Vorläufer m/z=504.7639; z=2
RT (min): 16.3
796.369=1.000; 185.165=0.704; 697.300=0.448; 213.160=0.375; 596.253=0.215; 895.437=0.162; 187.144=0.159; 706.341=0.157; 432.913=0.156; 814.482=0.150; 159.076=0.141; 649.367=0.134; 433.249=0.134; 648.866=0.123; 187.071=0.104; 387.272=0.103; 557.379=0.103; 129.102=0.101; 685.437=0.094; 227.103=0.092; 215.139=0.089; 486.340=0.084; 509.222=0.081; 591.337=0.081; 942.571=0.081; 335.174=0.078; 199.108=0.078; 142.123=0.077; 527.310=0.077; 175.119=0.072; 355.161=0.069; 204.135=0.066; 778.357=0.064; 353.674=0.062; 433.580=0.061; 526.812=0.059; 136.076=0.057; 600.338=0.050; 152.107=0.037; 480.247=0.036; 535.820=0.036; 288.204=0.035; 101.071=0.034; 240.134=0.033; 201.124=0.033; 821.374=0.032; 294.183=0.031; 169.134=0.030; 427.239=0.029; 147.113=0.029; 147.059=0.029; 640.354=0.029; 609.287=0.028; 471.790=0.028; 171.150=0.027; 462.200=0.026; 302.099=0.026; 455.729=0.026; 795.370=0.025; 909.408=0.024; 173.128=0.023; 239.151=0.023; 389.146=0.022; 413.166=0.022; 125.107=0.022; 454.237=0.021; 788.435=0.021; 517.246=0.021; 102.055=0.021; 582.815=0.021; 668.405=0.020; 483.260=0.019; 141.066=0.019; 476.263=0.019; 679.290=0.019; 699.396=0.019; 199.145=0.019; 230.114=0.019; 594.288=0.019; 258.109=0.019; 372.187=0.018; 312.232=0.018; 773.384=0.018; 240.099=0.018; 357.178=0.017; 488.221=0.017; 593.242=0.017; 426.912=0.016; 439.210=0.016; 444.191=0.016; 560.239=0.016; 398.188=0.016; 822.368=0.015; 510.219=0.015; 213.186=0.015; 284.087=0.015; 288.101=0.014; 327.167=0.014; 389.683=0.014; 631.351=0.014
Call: IVVTSC(+71.04)MGK
Assignment confidence: 0.90
Other possibilities: none close
Modifications: propionamide on C6
Calculated mass: 1007.5144 Da
Precursor error: -1.1 ppm
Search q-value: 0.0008
Taxon: Akkermansia muciniphila
Measured neutral mass: 1007.513 Da
Peaks accounted for:
- y1+, 147.113
- y2+, 204.135
- y3+, 335.174
- y4+, 509.222
- y5+, 596.253
- y6+, 697.300
- y7+, 796.369
- y8+, 895.437
- b2+, 213.160
- y1-H2O+, 129.102
- y6-H2O+, 679.290
- y7-H2O+, 778.357
- y7-H2O++, 389.683
- a2+, 185.165
- internal VV-CO, 171.150
- internal VT-CO, 173.128
- internal VV, 199.145
- internal VT, 201.124
- internal VTSC(+71.04), 462.200

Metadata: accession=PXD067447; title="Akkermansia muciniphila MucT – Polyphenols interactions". The sample was sourced from Akkermansia muciniphila ATCC BAA-835. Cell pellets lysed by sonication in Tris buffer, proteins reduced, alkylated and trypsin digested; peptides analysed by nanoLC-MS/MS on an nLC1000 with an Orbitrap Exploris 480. Conditions of this sample: strain: MucT (ATCC BAA-835); material: cells; medium: basal medium; treatment: vehicle control; time: 21 h. Peptides were generated by digestion with trypsin. Instrument used: Orbitrap Exploris 480. Fragmentation used: HCD.